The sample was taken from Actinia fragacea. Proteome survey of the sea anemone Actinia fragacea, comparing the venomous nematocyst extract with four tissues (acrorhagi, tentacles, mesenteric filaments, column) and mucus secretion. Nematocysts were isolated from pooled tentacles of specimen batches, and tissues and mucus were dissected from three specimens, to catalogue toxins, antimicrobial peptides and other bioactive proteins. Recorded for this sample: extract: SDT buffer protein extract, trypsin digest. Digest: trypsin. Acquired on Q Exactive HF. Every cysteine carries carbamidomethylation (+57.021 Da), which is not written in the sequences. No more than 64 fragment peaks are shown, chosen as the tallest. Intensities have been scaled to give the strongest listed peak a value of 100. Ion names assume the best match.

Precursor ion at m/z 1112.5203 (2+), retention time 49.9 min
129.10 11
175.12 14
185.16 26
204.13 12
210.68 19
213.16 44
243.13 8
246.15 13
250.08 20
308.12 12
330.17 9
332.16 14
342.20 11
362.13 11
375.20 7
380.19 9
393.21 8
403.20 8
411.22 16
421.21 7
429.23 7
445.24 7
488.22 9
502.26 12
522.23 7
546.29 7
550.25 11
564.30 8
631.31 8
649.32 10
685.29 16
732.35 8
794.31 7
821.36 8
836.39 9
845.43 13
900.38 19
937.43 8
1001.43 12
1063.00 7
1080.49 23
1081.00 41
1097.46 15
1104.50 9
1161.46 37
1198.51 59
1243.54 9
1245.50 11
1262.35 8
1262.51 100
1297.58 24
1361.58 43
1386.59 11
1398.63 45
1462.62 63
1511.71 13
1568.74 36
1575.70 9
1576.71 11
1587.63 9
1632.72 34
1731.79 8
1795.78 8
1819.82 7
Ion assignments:
| m/z | ion |
|---|---|
| 175.12 | y1 |
| 246.15 | y2 |
| 375.20 | y3 |
| 522.23 | y4 |
| 685.29 | y5 |
| 900.38 | y7 |
| 1001.43 | y8 |
| 1161.46 | y9 |
| 1262.51 | y10 |
| 1361.58 | y11 |
| 1462.62 | y12 |
| 1575.70 | y13 |
| 1632.72 | y14 |
| 1795.78 | y15 |
| 213.16 | b2 |
| 342.20 | b3 |
| 429.23 | b4 |
| 649.32 | b6 |
| 836.39 | y7-CH4SO |
| 937.43 | y8-CH4SO |
| 1097.46 | y9-CH4SO |
| 1198.51 | y10-CH4SO |
| 1297.58 | y11-CH4SO |
| 1398.63 | y12-CH4SO |
| 1511.71 | y13-CH4SO |
| 1568.74 | y14-CH4SO |
| 1731.79 | y15-CH4SO |
| 411.22 | b4-H2O |
| 631.31 | b6-H2O |
| 845.43 | b8-H2O |
| 185.16 | a2 |
| 243.13 | internal LE |
| 308.12 | internal SYG |
| 330.17 | internal LES |
| 421.21 | internal SYGL |
| 1576.71 | y13 iso1 |
Suggested sequence: VLESYGLTVTCTSQYM[Oxidation]EAR
Posterior probability: 0.99
Mods: oxidation on M16; Elemental formula: C94H150N24O34S2; Mass error: +3.3 ppm; Matched intensity: 71%; Cleavages seen: 16 of 18; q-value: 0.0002; From protein: ZP domain-containing protein-like (LOC116286477, A0A6P8H8V9); Precursor neutral mass: 2223.026 Da; Residues the ladder does not order: V1-L2, S13-Q14